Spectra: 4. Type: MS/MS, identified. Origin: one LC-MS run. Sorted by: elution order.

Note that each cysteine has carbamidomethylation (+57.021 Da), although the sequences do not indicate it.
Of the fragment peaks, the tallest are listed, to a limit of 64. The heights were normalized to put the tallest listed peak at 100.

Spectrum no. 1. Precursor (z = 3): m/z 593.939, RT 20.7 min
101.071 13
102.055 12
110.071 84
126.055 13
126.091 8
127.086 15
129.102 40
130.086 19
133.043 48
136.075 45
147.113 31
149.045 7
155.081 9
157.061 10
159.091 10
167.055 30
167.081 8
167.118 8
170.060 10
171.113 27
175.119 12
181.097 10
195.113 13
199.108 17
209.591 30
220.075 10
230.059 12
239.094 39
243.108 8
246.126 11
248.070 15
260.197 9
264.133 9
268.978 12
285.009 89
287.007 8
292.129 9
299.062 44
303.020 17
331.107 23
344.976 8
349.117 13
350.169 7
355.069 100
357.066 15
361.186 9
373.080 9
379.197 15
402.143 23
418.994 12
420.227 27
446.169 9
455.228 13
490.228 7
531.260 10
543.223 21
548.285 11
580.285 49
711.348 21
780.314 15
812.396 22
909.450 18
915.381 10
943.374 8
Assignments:
147.113 y_1
260.197 y_2
420.227 y_3
548.285 y_4
711.348 y_5
812.396 y_6
909.450 y_7
455.228 y_7++
248.070 b_2
349.117 b_3
446.169 b_4
543.223 b_5
129.102 y_1-H2O
130.086 y_1-NH3
531.260 y_4-NH3
230.059 b_2-H2O
331.107 b_3-H2O
133.043 a_1
220.075 a_2
379.197 int(PPPS)
490.228 int(PTYQ)
101.071 immonium Q
136.075 immonium Y
Peptide: CSTPPPSSGPTYQCLK
Reliability: secure
Lower-ranked matches: none
Modifications: only the fixed ones; Share of listed intensity explained: 35%; Order not shown by the fragments: C1-S2, P6-G9

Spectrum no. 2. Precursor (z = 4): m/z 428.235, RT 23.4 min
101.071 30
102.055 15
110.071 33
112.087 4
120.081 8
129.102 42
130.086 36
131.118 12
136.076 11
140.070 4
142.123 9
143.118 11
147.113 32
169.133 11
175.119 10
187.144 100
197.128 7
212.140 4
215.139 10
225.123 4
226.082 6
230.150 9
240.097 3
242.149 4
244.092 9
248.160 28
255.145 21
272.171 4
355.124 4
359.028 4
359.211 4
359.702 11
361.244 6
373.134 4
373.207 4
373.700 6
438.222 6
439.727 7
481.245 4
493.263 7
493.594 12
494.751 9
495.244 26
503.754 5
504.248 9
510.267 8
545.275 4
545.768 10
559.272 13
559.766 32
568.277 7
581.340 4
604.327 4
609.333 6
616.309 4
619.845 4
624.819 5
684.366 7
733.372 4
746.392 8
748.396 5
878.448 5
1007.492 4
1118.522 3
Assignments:
147.113 y_1
248.160 y_2
361.244 y_3
604.327 y_5
733.372 y_6
619.845 y_10++
684.366 y_11++
748.396 y_12++
215.139 b_2
129.102 y_1-H2O
130.086 y_1-NH3
230.150 y_2-H2O
197.128 b_2-H2O
187.144 a_2
355.124 int(ENE-H2O)
373.134 int(ENE)
101.071 immonium Q
102.055 immonium E
110.071 immonium H
112.087 immonium R-NH3
Peptide: TLQELRVHENEITK
Reliability: secure
Lower-ranked matches: none
Modifications: none; Share of listed intensity explained: 52%; Order not shown by the fragments: T1-L2, L5-H8, N10-E11

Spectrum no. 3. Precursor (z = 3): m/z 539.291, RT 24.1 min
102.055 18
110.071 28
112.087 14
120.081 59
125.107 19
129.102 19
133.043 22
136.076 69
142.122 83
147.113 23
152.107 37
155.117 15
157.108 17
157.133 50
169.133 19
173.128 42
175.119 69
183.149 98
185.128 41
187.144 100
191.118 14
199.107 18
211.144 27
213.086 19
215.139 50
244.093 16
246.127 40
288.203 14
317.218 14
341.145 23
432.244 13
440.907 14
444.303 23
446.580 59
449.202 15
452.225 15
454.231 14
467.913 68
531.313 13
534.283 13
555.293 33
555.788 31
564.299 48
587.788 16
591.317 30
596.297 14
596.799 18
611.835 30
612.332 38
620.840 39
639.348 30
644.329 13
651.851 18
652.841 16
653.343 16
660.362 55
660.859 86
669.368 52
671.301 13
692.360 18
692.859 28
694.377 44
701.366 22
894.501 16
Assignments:
175.119 y_1
288.203 y_2
444.303 y_3
596.297 y_9++
652.841 y_10++
701.366 y_11++
467.913 y_11+++
215.139 b_2
157.108 y_1-H2O
564.299 y_9-CH4SO++
587.788 y_9-NH3++
620.840 y_10-CH4SO++
644.329 y_10-NH3++
669.368 y_11-CH4SO++
692.360 y_11-H2O++
692.859 y_11-NH3++
187.144 a_2
102.055 immonium E
112.087 immonium R-NH3
596.799 y_9++ isotope
653.343 y_10++ isotope
Peptide: LTPLAEEM(ox)RDRLR
Reliability: secure
Lower-ranked matches: none
Modifications: oxidation on M8; Share of listed intensity explained: 33%; Order not shown by the fragments: L1-T2, A5-D10

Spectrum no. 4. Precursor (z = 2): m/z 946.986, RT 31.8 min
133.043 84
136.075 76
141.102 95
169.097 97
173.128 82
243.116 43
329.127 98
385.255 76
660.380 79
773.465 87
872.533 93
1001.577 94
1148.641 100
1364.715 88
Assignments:
385.255 y_3
660.380 y_5
773.465 y_6
872.533 y_7
1001.577 y_8
1148.641 y_9
1364.715 y_11
173.128 a_2
141.102 int(PA-CO)
169.097 int(PA)
329.127 int(PAC)
133.043 immonium C(cam)
Peptide: SIPACTDFEVIQFPLR
Reliability: probable
Lower-ranked matches: none
Modifications: only the fixed ones; Share of listed intensity explained: 90%; Order not shown by the fragments: S1-C5, T6-D7, Q12-F13, P14-R16

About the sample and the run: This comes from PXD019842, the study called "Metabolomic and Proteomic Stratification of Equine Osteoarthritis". Biological source: Equus caballus. Experimental condition: material: synovial fluid; extract: ProteoMiner depleted. Digestion: trypsin. The instrument used was Q Exactive.